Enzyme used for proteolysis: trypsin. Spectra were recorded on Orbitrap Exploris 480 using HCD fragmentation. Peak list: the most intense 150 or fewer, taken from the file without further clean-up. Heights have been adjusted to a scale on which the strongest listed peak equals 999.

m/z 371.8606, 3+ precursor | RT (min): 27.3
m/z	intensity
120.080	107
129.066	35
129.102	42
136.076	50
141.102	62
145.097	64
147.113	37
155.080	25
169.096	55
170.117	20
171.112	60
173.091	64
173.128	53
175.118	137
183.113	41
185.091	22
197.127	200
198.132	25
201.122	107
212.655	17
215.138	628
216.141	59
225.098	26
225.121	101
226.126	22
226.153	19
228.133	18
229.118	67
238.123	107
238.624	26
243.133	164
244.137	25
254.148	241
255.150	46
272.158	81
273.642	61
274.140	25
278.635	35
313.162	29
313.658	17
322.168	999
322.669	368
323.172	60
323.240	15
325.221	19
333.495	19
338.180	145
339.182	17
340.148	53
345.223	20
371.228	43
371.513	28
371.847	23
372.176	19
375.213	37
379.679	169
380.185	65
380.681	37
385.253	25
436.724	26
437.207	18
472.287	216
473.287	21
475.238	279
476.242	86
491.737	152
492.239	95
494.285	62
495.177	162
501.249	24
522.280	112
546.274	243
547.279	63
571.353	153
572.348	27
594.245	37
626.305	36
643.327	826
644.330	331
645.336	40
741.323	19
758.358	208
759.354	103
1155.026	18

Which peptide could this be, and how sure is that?
* IEIDPAHYR	0.99

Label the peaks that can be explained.
322.168 y_5^2
643.327 y_5
215.138 a_2
322.669 y_5^2 M+1
644.330 y_5 M+1
475.238 y_3
546.274 y_4
758.358 y_6
379.679 y_6^2
243.133 b_2
491.737 y_8-H2O^2
338.180 y_2
175.118 y_1
238.123 y_3^2
201.122 int ID-CO
759.354 y_6 M+1
225.121 b_2-H2O
492.239 y_8-H2O^2 M+1
476.242 y_3 M+1
229.118 int ID
380.185 y_6^2 M+1
547.279 y_4 M+1
141.102 int PA-CO
273.642 y_4^2
323.172 y_5^2 M+2
216.141 a_2 M+1
169.096 int PA
136.076 immonium Y
645.336 y_5 M+2
626.305 y_5-NH3
238.624 y_3^2 M+1
244.137 b_2 M+1
226.126 b_2-H2O M+1
741.323 y_6-NH3
339.182 y_2 M+1
313.658 y_5-NH3^2

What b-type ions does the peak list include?
b2.